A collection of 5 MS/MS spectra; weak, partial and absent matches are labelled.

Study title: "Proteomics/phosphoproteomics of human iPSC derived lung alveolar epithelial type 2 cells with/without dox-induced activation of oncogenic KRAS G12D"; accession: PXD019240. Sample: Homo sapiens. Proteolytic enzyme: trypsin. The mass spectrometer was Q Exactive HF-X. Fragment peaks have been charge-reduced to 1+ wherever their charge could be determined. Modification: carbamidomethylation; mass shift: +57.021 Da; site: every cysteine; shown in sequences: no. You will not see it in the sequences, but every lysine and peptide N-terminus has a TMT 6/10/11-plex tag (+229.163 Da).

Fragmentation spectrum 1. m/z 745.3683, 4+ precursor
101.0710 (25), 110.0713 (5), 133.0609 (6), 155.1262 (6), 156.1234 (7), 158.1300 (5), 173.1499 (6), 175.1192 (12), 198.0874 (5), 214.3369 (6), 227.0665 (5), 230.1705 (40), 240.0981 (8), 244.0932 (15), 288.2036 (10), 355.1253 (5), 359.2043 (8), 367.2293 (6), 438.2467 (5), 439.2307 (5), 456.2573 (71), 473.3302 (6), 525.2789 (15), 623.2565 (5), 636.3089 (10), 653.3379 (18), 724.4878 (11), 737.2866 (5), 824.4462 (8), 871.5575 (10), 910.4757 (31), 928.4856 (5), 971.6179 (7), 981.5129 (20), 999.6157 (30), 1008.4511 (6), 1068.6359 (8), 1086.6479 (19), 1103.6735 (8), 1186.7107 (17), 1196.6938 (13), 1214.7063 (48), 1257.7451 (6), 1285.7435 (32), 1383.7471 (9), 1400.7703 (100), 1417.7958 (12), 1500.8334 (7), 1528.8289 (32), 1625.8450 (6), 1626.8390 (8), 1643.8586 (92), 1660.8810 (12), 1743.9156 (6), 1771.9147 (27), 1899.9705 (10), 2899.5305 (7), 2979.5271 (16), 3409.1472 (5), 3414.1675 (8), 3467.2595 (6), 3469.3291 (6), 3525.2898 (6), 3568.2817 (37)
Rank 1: HKFQSQADQDQQASGLQS[Phospho]PPSR (very strong)
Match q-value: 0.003 | From protein: CTTNBP2 N-terminal-like protein (CTTNBP2NL, Q9P2B4) | Order taken from the database: S14-Q17, P20-S21
Interpreted peaks:
101.0710 25 imm Q
110.0713 5 imm H
133.0609 6 unassigned
155.1262 6 unassigned
156.1234 7 unassigned
158.1300 5 unassigned
173.1499 6 unassigned
175.1192 12 y(1)
198.0874 5 unassigned
214.3369 6 unassigned
227.0665 5 unassigned
230.1705 40 intact tag
240.0981 8 unassigned
244.0932 15 int. DQ
288.2036 10 unassigned
355.1253 5 unassigned
359.2043 8 y(3)
367.2293 6 b(1)
438.2467 5 y(4)-H2O
439.2307 5 y(4)-NH3
456.2573 71 y(4)
473.3302 6 unassigned
525.2789 15 y(5)-H3PO4
623.2565 5 y(5)
636.3089 10 unassigned
653.3379 18 y(6)-H3PO4
724.4878 11 b(2)
737.2866 5 unassigned
824.4462 8 unassigned
871.5575 10 b(3)
910.4757 31 y(9)-H3PO4
928.4856 5 unassigned
971.6179 7 a(4)
981.5129 20 y(10)-H3PO4
999.6157 30 b(4)
1008.4511 6 y(9)
1068.6359 8 b(5)-H2O
1086.6479 19 b(5)
1103.6735 8 unassigned
1186.7107 17 a(6)
1196.6938 13 b(6)-H2O
1214.7063 48 b(6)
1257.7451 6 a(7)
1285.7435 32 b(7)
1383.7471 9 b(8)-NH3
1400.7703 100 b(8)
1417.7958 12 unassigned
1500.8334 7 a(9)
1528.8289 32 b(9)
1625.8450 6 b(10)-H2O
1626.8390 8 b(10)-NH3
1643.8586 92 b(10)
1660.8810 12 unassigned
1743.9156 6 a(11)
1771.9147 27 b(11)
1899.9705 10 b(12)
2899.5305 7 unassigned
2979.5271 16 unassigned
3409.1472 5 unassigned
3414.1675 8 unassigned
3467.2595 6 unassigned
3469.3291 6 unassigned
3525.2898 6 unassigned
3568.2817 37 unassigned

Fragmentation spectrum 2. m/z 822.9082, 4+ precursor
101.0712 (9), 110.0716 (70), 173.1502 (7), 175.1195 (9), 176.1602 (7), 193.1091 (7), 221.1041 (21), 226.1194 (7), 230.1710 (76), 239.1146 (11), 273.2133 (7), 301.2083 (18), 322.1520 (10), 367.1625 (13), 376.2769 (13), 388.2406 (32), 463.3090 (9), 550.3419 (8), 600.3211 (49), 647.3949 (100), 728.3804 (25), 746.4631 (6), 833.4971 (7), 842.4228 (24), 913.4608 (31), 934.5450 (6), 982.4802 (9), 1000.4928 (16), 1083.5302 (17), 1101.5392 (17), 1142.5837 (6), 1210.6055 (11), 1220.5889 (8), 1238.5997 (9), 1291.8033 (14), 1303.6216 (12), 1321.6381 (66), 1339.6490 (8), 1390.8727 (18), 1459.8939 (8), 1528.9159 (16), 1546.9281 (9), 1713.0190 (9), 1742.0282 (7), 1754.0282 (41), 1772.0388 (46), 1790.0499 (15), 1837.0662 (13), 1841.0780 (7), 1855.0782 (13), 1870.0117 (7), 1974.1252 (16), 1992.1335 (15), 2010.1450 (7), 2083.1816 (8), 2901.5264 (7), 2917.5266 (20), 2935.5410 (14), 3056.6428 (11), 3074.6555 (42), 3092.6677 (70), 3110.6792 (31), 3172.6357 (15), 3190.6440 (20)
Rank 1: ASPDQNASTHT[Phospho]PQSS[Phospho]VKTSVPSSK (moderate); ASPDQNASTHT[Phospho]PQS[Phospho]SVKTSVPSSK (very weak)
The fragments leave the site open.
From protein: Clathrin interactor 1 (CLINT1, Q14677)
Interpreted peaks under the best match:
101.0712 9 imm Q
110.0716 70 imm H
173.1502 7 unassigned
175.1195 9 unassigned
176.1602 7 unassigned
193.1091 7 unassigned
221.1041 21 int. TH-H2O
226.1194 7 int. PQ
230.1710 76 intact tag
239.1146 11 int. TH
273.2133 7 a(1)
301.2083 18 b(1)
322.1520 10 unassigned
367.1625 13 unassigned
376.2769 13 y(1)
388.2406 32 b(2)
463.3090 9 y(2)
550.3419 8 y(3)
600.3211 49 b(4)
647.3949 100 y(4)
728.3804 25 b(5)
746.4631 6 y(5)
833.4971 7 y(6)
842.4228 24 b(6)
913.4608 31 b(7)
934.5450 6 y(7)
982.4802 9 b(8)-H2O
1000.4928 16 b(8)
1083.5302 17 b(9)-H2O
1101.5392 17 b(9)
1142.5837 6 unassigned
1210.6055 11 a(10)
1220.5889 8 b(10)-H2O
1238.5997 9 b(10)
1291.8033 14 y(8)
1303.6216 12 unassigned
1321.6381 66 unassigned
1339.6490 8 unassigned
1390.8727 18 y(9)
1459.8939 8 y(10)-H3PO4
1528.9159 16 unassigned
1546.9281 9 y(11)-H3PO4
1713.0190 9 unassigned
1742.0282 7 unassigned
1754.0282 41 unassigned
1772.0388 46 y(13)-H3PO4
1790.0499 15 unassigned
1837.0662 13 unassigned
1841.0780 7 unassigned
1855.0782 13 unassigned
1870.0117 7 y(13)
1974.1252 16 unassigned
1992.1335 15 unassigned
2010.1450 7 unassigned
2083.1816 8 unassigned
2901.5264 7 unassigned
2917.5266 20 unassigned
2935.5410 14 unassigned
3056.6428 11 unassigned
3074.6555 42 unassigned
3092.6677 70 unassigned
3110.6792 31 unassigned
3172.6357 15 unassigned
3190.6440 20 unassigned

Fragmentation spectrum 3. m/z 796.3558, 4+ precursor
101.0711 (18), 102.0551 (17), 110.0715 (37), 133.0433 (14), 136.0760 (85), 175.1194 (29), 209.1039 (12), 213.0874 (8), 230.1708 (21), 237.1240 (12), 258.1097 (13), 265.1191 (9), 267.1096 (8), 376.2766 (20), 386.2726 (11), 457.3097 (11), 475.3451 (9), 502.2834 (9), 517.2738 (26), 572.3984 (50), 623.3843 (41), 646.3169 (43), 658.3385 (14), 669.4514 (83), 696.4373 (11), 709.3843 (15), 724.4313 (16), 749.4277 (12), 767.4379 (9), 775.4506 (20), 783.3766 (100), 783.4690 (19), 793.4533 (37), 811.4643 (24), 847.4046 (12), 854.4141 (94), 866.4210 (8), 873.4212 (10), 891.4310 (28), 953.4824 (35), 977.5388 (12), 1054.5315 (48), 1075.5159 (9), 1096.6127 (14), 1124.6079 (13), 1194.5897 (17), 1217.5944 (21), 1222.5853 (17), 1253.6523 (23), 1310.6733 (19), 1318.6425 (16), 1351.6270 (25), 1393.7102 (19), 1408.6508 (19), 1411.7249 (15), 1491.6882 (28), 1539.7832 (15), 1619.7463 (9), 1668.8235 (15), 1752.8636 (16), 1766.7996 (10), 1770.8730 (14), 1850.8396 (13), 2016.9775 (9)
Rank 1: RAPS[Phospho]TSPS[Phospho]FEGTQETYTVAHEENVR (very weak); RAPSTS[Phospho]PS[Phospho]FEGTQETYTVAHEENVR (very weak); RAPS[Phospho]TS[Phospho]PSFEGTQETYTVAHEENVR (very weak); RAPST[Phospho]S[Phospho]PSFEGTQETYTVAHEENVR (very weak)
The fragments leave the site open.
From protein: MAPK regulated corepressor interacting protein 2 (MCRIP2, Q9BUT9)
Interpreted peaks under the best match:
101.0711 18 imm Q
102.0551 17 imm E
110.0715 37 imm H
133.0433 14 unassigned
136.0760 85 imm Y
175.1194 29 y(1)
209.1039 12 int. AH
213.0874 8 unassigned
230.1708 21 intact tag
237.1240 12 int. TY-CO
258.1097 13 int. QE
265.1191 9 int. TY
267.1096 8 int. HE
376.2766 20 unassigned
386.2726 11 b(1)
457.3097 11 b(2)
475.3451 9 unassigned
502.2834 9 unassigned
517.2738 26 y(4)
572.3984 50 unassigned
623.3843 41 b(4)-H3PO4
646.3169 43 y(5)
658.3385 14 unassigned
669.4514 83 unassigned
696.4373 11 unassigned
709.3843 15 unassigned
724.4313 16 b(5)-H3PO4
749.4277 12 unassigned
767.4379 9 unassigned
775.4506 20 unassigned
783.3766 100 y(6)
783.4690 19 unassigned
793.4533 37 unassigned
811.4643 24 b(6)-H3PO4
847.4046 12 unassigned
854.4141 94 y(7)
866.4210 8 unassigned
873.4212 10 unassigned
891.4310 28 b(6)-H2O
953.4824 35 y(8)
977.5388 12 unassigned
1054.5315 48 y(9)
1075.5159 9 b(8)-H3PO4
1096.6127 14 unassigned
1124.6079 13 unassigned
1194.5897 17 unassigned
1217.5944 21 y(10)
1222.5853 17 b(9)-H3PO4
1253.6523 23 unassigned
1310.6733 19 unassigned
1318.6425 16 y(11)
1351.6270 25 b(10)-H3PO4
1393.7102 19 unassigned
1408.6508 19 b(11)-H3PO4
1411.7249 15 unassigned
1491.6882 28 unassigned
1539.7832 15 unassigned
1619.7463 9 unassigned
1668.8235 15 unassigned
1752.8636 16 unassigned
1766.7996 10 b(14)-H3PO4
1770.8730 14 unassigned
1850.8396 13 unassigned
2016.9775 9 unassigned

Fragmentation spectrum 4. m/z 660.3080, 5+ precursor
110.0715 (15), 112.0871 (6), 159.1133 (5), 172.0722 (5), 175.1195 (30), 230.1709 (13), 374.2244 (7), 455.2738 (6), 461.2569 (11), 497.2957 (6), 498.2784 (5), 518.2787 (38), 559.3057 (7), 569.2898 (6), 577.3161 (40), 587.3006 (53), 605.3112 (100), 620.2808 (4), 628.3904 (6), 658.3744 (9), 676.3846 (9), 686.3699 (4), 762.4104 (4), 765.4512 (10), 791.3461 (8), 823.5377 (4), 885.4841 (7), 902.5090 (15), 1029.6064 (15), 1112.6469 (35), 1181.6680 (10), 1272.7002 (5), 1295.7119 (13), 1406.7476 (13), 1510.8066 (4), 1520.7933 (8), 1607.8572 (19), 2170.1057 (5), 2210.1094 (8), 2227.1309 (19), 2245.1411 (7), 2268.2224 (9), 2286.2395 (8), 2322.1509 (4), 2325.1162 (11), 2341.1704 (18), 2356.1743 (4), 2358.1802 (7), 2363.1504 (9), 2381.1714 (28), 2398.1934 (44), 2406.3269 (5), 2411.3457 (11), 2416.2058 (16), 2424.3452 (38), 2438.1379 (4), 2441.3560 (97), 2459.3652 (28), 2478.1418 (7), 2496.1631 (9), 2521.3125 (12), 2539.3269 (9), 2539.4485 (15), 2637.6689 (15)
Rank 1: SGSGSVGNGSSRYS[Phospho]PSQNS[Phospho]PIHHIPSRR (weak); SGSGSVGNGS[Phospho]SRYSPSQNS[Phospho]PIHHIPSRR (very weak); SGSGSVGNGSS[Phospho]RYSPSQNS[Phospho]PIHHIPSRR (very weak); SGSGS[Phospho]VGNGSSRYSPSQNS[Phospho]PIHHIPSRR (very weak)
The fragments leave the site open.
From protein: Bcl-2-associated transcription factor 1 (BCLAF1, Q9NYF8)
Interpreted peaks under the best match:
110.0715 15 imm H
112.0871 6 imm R-NH3
159.1133 5 unassigned
172.0722 5 int. GN
175.1195 30 y(1)
230.1709 13 intact tag
374.2244 7 b(2)
455.2738 6 unassigned
461.2569 11 b(3)
497.2957 6 y(4)-H2O
498.2784 5 y(4)-NH3
518.2787 38 b(4)
559.3057 7 unassigned
569.2898 6 unassigned
577.3161 40 a(5)
587.3006 53 b(5)-H2O
605.3112 100 b(5)
620.2808 4 unassigned
628.3904 6 y(5)
658.3744 9 unassigned
676.3846 9 unassigned
686.3699 4 b(6)-H2O
762.4104 4 unassigned
765.4512 10 y(6)
791.3461 8 unassigned
823.5377 4 unassigned
885.4841 7 y(7)-NH3
902.5090 15 y(7)
1029.6064 15 unassigned
1112.6469 35 y(9)
1181.6680 10 y(10)-H3PO4
1272.7002 5 unassigned
1295.7119 13 y(11)-H3PO4
1406.7476 13 unassigned
1510.8066 4 y(13)-H3PO4
1520.7933 8 unassigned
1607.8572 19 y(14)-H3PO4
2170.1057 5 unassigned
2210.1094 8 unassigned
2227.1309 19 unassigned
2245.1411 7 unassigned
2268.2224 9 unassigned
2286.2395 8 unassigned
2322.1509 4 unassigned
2325.1162 11 y(20)-H3PO4
2341.1704 18 unassigned
2356.1743 4 unassigned
2358.1802 7 unassigned
2363.1504 9 unassigned
2381.1714 28 unassigned
2398.1934 44 unassigned
2406.3269 5 unassigned
2411.3457 11 unassigned
2416.2058 16 unassigned
2424.3452 38 unassigned
2438.1379 4 unassigned
2441.3560 97 unassigned
2459.3652 28 unassigned
2478.1418 7 unassigned
2496.1631 9 y(22)-H3PO4
2521.3125 12 unassigned
2539.3269 9 unassigned
2539.4485 15 unassigned
2637.6689 15 unassigned

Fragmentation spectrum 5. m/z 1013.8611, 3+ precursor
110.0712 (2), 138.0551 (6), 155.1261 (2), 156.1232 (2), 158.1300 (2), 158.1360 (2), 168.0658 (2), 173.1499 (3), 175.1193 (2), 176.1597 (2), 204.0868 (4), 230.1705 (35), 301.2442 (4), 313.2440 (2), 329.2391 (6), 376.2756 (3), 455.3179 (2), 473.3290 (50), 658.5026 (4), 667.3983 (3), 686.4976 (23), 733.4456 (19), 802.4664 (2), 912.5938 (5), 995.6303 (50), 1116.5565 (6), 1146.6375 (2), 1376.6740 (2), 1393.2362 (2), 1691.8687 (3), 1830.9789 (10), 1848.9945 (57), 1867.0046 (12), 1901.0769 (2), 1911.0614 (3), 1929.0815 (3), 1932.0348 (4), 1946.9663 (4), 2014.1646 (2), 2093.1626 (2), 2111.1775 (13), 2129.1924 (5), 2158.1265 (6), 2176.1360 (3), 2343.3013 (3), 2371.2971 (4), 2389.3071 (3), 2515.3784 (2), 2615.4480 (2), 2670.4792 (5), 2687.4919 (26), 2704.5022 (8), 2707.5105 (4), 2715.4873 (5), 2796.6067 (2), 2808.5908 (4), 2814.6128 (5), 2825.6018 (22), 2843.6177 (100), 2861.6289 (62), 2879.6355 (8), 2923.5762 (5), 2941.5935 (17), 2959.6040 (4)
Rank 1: VKPET[Phospho]PPRQSHSGSIS[Phospho]PYPK (strong)
From protein: Serine/arginine repetitive matrix protein 2 (SRRM2, Q9UQ35) | Order taken from the database: P3-E4, P6-S16, P17-Y18
Interpreted peaks:
110.0712 2 imm H
138.0551 6 unassigned
155.1261 2 unassigned
156.1232 2 unassigned
158.1300 2 unassigned
158.1360 2 unassigned
168.0658 2 unassigned
173.1499 3 unassigned
175.1193 2 unassigned
176.1597 2 unassigned
204.0868 4 unassigned
230.1705 35 intact tag
301.2442 4 a(1)
313.2440 2 unassigned
329.2391 6 b(1)
376.2756 3 y(1)
455.3179 2 y(2)-H2O
473.3290 50 y(2)
658.5026 4 a(2)
667.3983 3 unassigned
686.4976 23 b(2)
733.4456 19 y(4)
802.4664 2 y(5)-H3PO4
912.5938 5 b(4)
995.6303 50 b(5)-H3PO4
1116.5565 6 unassigned
1146.6375 2 y(9)-H3PO4
1376.6740 2 unassigned
1393.2362 2 unassigned
1691.8687 3 unassigned
1830.9789 10 unassigned
1848.9945 57 y(15)-H3PO4
1867.0046 12 unassigned
1901.0769 2 unassigned
1911.0614 3 unassigned
1929.0815 3 b(14)-H3PO4
1932.0348 4 unassigned
1946.9663 4 y(15)
2014.1646 2 unassigned
2093.1626 2 unassigned
2111.1775 13 unassigned
2129.1924 5 unassigned
2158.1265 6 unassigned
2176.1360 3 unassigned
2343.3013 3 unassigned
2371.2971 4 unassigned
2389.3071 3 unassigned
2515.3784 2 unassigned
2615.4480 2 unassigned
2670.4792 5 unassigned
2687.4919 26 unassigned
2704.5022 8 unassigned
2707.5105 4 unassigned
2715.4873 5 unassigned
2796.6067 2 unassigned
2808.5908 4 unassigned
2814.6128 5 unassigned
2825.6018 22 unassigned
2843.6177 100 unassigned
2861.6289 62 unassigned
2879.6355 8 unassigned
2923.5762 5 unassigned
2941.5935 17 unassigned
2959.6040 4 unassigned